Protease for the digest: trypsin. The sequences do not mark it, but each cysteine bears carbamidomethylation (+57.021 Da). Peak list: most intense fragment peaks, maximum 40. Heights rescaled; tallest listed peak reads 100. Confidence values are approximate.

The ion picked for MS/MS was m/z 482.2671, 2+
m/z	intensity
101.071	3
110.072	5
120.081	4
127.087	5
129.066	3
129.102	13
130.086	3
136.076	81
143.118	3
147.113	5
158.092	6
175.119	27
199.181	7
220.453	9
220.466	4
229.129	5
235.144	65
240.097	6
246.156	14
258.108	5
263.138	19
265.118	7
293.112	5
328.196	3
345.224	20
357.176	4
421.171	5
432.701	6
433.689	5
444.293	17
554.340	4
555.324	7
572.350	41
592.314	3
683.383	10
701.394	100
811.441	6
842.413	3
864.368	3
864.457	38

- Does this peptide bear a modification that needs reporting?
  No reportable modification.

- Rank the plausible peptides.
  VYEQVVAR (99%)

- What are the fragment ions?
  175.119 [y1] | 246.156 [y2] | 345.224 [y3] | 444.293 [y4] | 572.350 [y5] | 701.394 [y6] | 864.457 [y7] | 263.138 [b2] | 158.092 [y1-NH3] | 229.129 [y2-NH3] | 328.196 [y3-NH3] | 555.324 [y5-NH3] | 683.383 [y6-H2O] | 235.144 [a2] | 240.097 [internal EQ-H2O] | 258.108 [internal EQ] | 265.118 [internal YE-CO] | 293.112 [internal YE] | 357.176 [internal EQV] | 421.171 [internal YEQ] | 101.071 [imm. Q] | 136.076 [imm. Y]

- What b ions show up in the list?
  b2.